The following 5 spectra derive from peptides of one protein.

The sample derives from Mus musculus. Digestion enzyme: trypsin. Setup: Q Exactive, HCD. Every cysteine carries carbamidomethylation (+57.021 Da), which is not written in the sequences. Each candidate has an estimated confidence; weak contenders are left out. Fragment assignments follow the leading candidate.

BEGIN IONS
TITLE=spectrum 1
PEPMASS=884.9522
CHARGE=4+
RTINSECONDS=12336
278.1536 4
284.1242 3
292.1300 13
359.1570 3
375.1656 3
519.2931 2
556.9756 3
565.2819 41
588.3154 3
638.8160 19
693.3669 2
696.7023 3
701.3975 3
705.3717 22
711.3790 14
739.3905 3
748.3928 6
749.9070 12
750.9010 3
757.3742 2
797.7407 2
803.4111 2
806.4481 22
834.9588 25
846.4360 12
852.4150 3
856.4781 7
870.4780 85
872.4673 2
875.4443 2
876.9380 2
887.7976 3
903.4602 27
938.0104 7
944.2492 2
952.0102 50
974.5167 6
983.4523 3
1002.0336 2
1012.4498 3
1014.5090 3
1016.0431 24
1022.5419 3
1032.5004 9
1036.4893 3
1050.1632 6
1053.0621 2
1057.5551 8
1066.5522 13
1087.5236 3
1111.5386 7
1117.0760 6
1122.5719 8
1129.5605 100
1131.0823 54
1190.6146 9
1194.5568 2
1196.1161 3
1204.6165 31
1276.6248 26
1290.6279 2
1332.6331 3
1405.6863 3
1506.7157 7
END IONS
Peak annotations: 278.1536 (y2); 284.1242 (int(PEG)); 292.1300 (int(YQ)); 359.1570 (int(QTE)); 519.2931 (y4); 556.9756 (b15^3); 565.2819 (y10^2); 638.8160 (y11^2); 693.3669 (b12^2); 711.3790 (b19^3); 749.9070 (b13^2); 757.3742 (b7); 803.4111 (b21^3); 806.4481 (b14^2); 834.9588 (b15^2); 846.4360 (y7); 870.4780 (b8); 903.4602 (y8); 952.0102 (b17^2); 1014.5090 (y9-H2O); 1016.0431 (b18^2); 1032.5004 (y9); 1057.5551 (b19-H2O^2); 1066.5522 (b19^2); 1111.5386 (y10-H2O); 1122.5719 (b20-NH3^2); 1129.5605 (y10); 1131.0823 (b20^2); 1196.1161 (b21-NH3^2); 1204.6165 (b21^2); 1276.6248 (y11); 1405.6863 (y12); 1506.7157 (y13)
Top hit: RSEEALALPRDFLLGAYQTEFPEGPTEQLMK - near certain, 99%

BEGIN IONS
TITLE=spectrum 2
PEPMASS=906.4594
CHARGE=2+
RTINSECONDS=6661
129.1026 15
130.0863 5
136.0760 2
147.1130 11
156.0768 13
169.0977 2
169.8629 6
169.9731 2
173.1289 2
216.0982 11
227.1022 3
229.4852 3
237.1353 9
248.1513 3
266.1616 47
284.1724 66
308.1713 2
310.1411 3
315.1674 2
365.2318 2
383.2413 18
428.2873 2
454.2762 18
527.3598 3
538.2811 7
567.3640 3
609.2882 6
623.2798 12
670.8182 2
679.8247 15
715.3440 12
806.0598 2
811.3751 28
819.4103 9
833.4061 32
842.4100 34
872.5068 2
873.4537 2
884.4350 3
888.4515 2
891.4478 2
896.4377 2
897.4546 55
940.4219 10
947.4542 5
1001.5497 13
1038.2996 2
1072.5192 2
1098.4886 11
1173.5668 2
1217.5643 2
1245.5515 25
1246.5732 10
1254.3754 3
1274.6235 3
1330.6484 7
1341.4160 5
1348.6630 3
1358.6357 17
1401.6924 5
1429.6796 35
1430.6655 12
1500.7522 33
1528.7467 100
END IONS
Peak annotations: 129.1026 (y1-H2O); 130.0863 (y1-NH3); 147.1130 (y1); 237.1353 (int(VH)); 266.1616 (y2-H2O); 284.1724 (y2); 308.1713 (int(AVH)); 365.2318 (y3-H2O); 383.2413 (y3); 454.2762 (y4); 538.2811 (b4); 567.3640 (y5); 623.2798 (b11^2); 670.8182 (b12-H2O^2); 679.8247 (b12^2); 715.3440 (b13^2); 811.3751 (b7); 833.4061 (b15^2); 872.5068 (y8); 897.4546 (precursor-H2O^2); 940.4219 (b8); 1001.5497 (y9); 1098.4886 (b10); 1217.5643 (a11); 1245.5515 (b11); 1330.6484 (a12); 1358.6357 (b12); 1401.6924 (a13); 1429.6796 (b13); 1500.7522 (a14); 1528.7467 (b14)
Top hit: SFFRASDETGFIAVHK - near certain, 99%

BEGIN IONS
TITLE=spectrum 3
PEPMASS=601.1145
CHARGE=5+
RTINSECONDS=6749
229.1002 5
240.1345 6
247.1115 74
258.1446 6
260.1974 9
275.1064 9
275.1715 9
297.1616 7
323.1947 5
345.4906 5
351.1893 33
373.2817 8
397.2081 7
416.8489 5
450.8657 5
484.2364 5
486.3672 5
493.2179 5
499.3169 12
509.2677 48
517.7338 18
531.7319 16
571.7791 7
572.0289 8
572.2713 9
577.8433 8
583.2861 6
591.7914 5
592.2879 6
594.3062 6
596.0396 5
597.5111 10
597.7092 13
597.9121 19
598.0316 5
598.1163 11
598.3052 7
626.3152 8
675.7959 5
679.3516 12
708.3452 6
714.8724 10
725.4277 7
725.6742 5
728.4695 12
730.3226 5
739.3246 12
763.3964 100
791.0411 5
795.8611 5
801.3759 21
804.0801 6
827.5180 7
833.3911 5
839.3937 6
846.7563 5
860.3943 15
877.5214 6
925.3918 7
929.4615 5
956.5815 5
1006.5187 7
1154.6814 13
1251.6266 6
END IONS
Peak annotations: 260.1974 (y2); 297.1616 (b5^2); 323.1947 (a3); 351.1893 (b3); 373.2817 (y3); 416.8489 (b10^3); 486.3672 (y4); 493.2179 (b12^3); 531.7319 (b9^2); 577.8433 (y10^2); 597.5111 (precursor-H2O^5); 597.7092 (precursor-NH3^5); 597.9121 (precursor-NH3^5 13C); 598.1163 (precursor-NH3^5 13C2); 708.3452 (b6); 725.6742 (b18^3); 728.4695 (y6); 730.3226 (b12-H2O^2); 739.3246 (b12^2); 795.8611 (b13^2); 839.3937 (b21^3); 846.7563 (y21^3); 860.3943 (b14^2); 925.3918 (b8); 956.5815 (y8); 1154.6814 (y10)
Top hit: RGHIEDCGHWTQIEKPTEVNQILIK - near certain, 99%

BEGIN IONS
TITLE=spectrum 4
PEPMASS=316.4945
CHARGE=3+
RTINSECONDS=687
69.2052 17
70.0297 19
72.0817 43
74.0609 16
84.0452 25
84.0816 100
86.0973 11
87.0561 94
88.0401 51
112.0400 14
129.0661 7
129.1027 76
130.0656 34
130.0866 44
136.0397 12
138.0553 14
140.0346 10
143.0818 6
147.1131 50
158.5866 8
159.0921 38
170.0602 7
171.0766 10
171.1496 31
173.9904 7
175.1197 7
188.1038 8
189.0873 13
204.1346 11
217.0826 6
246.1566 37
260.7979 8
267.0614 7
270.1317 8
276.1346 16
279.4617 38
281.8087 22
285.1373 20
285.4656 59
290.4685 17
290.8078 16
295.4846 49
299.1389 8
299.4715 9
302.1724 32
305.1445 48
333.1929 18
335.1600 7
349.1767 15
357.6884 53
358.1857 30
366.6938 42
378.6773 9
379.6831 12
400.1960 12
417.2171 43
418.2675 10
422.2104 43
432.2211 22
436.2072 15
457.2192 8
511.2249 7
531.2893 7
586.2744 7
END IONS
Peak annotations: 74.0609 (y1^2); 84.0452 (immonium E-H2O); 84.0816 (immonium K-NH3); 87.0561 (a1); 129.1027 (y1-H2O); 130.0866 (y1-NH3); 147.1131 (y1); 158.5866 (y2-NH3^2); 159.0921 (immonium W); 188.1038 (a2); 299.1389 (b5-H2O^2); 302.1724 (y4^2); 333.1929 (y2); 357.6884 (y5-H2O^2); 366.6938 (y5^2); 400.1960 (int(ERN)); 417.2171 (y6^2); 586.2744 (int(ERNW))
Top hit: NTERNWK - near certain, 99%

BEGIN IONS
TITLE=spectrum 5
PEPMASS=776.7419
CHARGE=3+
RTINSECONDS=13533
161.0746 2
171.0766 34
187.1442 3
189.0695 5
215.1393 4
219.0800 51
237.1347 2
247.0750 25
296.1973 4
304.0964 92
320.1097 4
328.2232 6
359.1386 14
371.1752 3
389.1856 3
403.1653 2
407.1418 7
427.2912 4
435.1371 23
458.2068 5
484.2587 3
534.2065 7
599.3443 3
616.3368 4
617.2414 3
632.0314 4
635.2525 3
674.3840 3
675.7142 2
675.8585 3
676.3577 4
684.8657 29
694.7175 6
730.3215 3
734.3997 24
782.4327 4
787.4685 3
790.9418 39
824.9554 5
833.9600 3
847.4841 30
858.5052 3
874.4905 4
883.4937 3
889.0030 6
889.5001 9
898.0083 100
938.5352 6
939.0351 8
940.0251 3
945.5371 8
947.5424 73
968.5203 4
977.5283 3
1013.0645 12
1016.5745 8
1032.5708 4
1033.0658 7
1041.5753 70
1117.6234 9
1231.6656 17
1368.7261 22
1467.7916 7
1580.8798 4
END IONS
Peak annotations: 161.0746 (int(MG-CO)); 187.1442 (int(TI-CO)); 189.0695 (int(MG)); 215.1393 (int(TI)); 219.0800 (a2); 237.1347 (int(VH)); 247.0750 (b2); 304.0964 (b3); 320.1097 (int(MGM)); 328.2232 (int(TIL)); 389.1856 (int(GMVT)); 407.1418 (a4); 427.2912 (int(VTIL)); 435.1371 (b4); 534.2065 (b5); 616.3368 (y11^2); 617.2414 (b6-H2O); 635.2525 (b6); 674.3840 (y5); 675.7142 (y18^3); 675.8585 (y12-H2O^2); 676.3577 (y12-NH3^2); 684.8657 (y12^2); 694.7175 (y19^3); 730.3215 (b7-H2O); 734.3997 (y13^2); 782.4327 (y14-NH3^2); 787.4685 (y6); 790.9418 (y14^2); 847.4841 (y15^2); 858.5052 (y7); 889.0030 (y16-H2O^2); 889.5001 (y16-NH3^2); 898.0083 (y16^2); 938.5352 (y17-H2O^2); 939.0351 (y17-NH3^2); 945.5371 (y8); 947.5424 (y17^2); 1013.0645 (y18^2); 1016.5745 (y9); 1032.5708 (y19-H2O^2); 1033.0658 (y19-NH3^2); 1041.5753 (y19^2); 1117.6234 (y10); 1231.6656 (y11); 1368.7261 (y12); 1467.7916 (y13); 1580.8798 (y14)
Top hit: DMGMVTILVHNTASALRELEK - near certain, 99%

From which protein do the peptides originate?
Bifunctional epoxide hydrolase 2 (Ephx2, P34914).

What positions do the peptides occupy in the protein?
RSEEALALPRDFLLGAYQTEFPEGPTEQLMK (25-55), DMGMVTILVHNTASALRELEK (195-215), SFFRASDETGFIAVHK (405-420), NTERNWK (467-473), RGHIEDCGHWTQIEKPTEVNQILIK (515-539).

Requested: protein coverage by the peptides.
100 of the 554 residues, or 18%.